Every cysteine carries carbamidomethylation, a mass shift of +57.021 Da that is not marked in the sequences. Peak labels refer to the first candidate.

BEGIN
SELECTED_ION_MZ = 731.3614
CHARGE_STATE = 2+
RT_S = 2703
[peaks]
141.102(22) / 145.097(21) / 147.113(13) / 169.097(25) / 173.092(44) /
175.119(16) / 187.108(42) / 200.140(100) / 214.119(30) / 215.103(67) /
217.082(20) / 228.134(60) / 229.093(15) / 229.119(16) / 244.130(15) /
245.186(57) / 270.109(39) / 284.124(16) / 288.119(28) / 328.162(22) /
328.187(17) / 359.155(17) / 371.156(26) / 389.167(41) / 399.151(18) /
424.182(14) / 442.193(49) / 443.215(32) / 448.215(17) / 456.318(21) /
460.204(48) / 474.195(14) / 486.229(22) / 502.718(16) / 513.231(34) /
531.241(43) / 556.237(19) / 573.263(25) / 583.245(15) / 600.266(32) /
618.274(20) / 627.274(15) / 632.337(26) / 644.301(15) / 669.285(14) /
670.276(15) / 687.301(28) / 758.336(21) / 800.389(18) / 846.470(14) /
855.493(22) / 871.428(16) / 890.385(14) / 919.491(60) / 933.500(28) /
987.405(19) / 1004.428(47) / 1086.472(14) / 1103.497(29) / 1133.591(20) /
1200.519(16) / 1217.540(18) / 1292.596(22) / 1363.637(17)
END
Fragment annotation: 245.186 = y2 | 173.092 = b2 | 288.119 = b3 | 389.167 = b4 | 460.204 = b5 | 531.241 = b6 | 618.274 = b7 | 890.385 = b10 | 1004.428 = b11 | 1103.497 = b12 | 1217.540 = b13 | 270.109 = b3-H2O | 371.156 = b4-H2O | 442.193 = b5-H2O | 513.231 = b6-H2O | 600.266 = b7-H2O | 687.301 = b8-H2O | 758.336 = b9-H2O | 987.405 = b11-NH3 | 1086.472 = b12-NH3 | 1200.519 = b13-NH3 | 145.097 = a2 | 200.140 = internal NI-CO | 214.119 = internal NV | 217.082 = internal TD | 228.134 = internal NI | 229.093 = internal NN | 244.130 = internal TAA | 328.162 = internal NNV | 359.155 = internal DTAA
Interpretation: ATDTAASSANNVNIL (99%)
Formula: C59H100N18O25 | Matched intensity: 56% | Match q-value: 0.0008 | Source protein: Sll1835 protein (sll1835, P73111) | Residues: 187-201 | Taxon: Synechocystis sp. | Observed mass: 1460.708 Da | Cleavage: one end was not made by the enzyme

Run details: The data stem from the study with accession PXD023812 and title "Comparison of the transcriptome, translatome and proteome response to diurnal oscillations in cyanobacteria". Sample organism: Synechocystis sp. PCC 6803 substr. GT-I. Sample details: strain: PCC 6803 substrain GT-I; material: cells; medium: BG-11; setting: turbidostat photobioreactor, artificial day-night light regime, 7% CO2. Proteolysis: trypsin. Peptides were fragmented with HCD and the spectra were recorded on Q Exactive HF.